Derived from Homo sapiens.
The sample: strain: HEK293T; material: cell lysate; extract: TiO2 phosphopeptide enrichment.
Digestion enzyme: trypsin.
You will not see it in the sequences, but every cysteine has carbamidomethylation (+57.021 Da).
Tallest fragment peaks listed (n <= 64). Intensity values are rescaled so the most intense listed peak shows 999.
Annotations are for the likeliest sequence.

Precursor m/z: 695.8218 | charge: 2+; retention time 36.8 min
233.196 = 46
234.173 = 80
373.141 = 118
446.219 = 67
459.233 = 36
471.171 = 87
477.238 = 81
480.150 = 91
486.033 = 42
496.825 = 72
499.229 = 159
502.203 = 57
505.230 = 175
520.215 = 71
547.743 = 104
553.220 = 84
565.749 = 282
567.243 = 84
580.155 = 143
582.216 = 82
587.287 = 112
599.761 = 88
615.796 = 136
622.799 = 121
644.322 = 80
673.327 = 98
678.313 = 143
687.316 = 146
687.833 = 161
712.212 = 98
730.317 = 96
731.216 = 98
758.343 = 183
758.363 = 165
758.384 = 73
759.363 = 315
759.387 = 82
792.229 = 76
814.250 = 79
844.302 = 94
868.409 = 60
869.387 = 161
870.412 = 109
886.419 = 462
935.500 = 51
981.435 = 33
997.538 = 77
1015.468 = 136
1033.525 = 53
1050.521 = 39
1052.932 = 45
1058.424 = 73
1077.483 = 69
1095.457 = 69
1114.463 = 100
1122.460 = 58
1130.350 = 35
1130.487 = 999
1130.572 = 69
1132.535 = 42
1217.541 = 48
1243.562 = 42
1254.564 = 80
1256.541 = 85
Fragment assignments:
y4 644.32
y5 +N 758.36
y6 +Q 886.42
y7 +E 1015.47
y8 +D 1130.49
y8^2+ 565.75
y9 +I 1243.56
b4 505.23
y6-NH3 869.39
y7-H2O^2+ 499.23
b6-NH3 730.32
a4 477.24
parent-NH3^2+ 687.32
Call: FIDEQNY[+79.9663]ILR, 99%
Formula: C60H92N15O21P | Theoretical neutral mass: 1389.6330 Da | Share of listed intensity explained: 40% | Bonds covered: 6 of 9 | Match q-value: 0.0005 | Species: Homo sapiens | Measured neutral mass: 1389.629 Da